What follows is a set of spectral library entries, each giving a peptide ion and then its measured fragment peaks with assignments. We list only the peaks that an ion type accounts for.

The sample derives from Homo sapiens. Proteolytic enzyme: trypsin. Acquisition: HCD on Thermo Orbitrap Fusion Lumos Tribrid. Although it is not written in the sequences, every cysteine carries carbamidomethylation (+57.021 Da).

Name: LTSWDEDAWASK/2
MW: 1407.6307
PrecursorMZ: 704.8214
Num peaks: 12
102.055 41 imm E
129.102 66 y1-18
147.112 44 y1
159.092 63 imm W
187.144 100 a2
197.128 48 b2-18
215.139 59 b2
234.144 40 y2
305.182 52 y3
491.262 42 y4
806.371 34 y7
921.397 57 y8
Est. probability: 99%

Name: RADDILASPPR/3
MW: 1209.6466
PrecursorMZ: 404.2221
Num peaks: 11
86.096 61 imm L/I
175.119 24 y1
255.145 17 y2-17
302.098 13 internal ADD
343.174 10 b3
352.198 15 y3-17
369.224 17 y3
456.256 18 y4
458.199 100 b4
527.295 29 y5
571.286 26 b5
Est. probability: 99%